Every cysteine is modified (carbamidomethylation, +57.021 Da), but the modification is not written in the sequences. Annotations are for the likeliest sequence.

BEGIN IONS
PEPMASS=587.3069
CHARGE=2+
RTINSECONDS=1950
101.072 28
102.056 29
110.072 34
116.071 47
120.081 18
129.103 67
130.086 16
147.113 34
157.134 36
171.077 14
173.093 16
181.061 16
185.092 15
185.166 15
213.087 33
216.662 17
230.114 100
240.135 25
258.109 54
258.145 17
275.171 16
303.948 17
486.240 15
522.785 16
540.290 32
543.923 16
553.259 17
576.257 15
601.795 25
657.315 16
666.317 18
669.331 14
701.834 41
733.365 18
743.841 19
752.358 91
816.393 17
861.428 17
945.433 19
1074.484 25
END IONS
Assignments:
y1 147.113
y2 275.171
y6 733.365
y7 861.428
y1-H2O 129.103
y1-NH3 130.086
y2-NH3 258.145
a2 157.134
Q immonium 101.072
Peptide: ALQQCGQLQK (high)
Modifications: only the fixed ones | Explained intensity: 23% | Bonds covered: 4 of 9 | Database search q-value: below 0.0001 | Source protein: Kinase suppressor of Ras 1 (Ksr1, Q61097) | Position in protein: 35-44 | Observed mass: 1172.599 Da

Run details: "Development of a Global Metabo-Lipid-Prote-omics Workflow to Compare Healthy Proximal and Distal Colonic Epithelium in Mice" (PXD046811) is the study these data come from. The analysed material came from Mus musculus. Conditions of this sample: genotype: wild type; health: healthy. enzyme=trypsin. Instrument used: Q Exactive HF-X. Fragmentation used: HCD.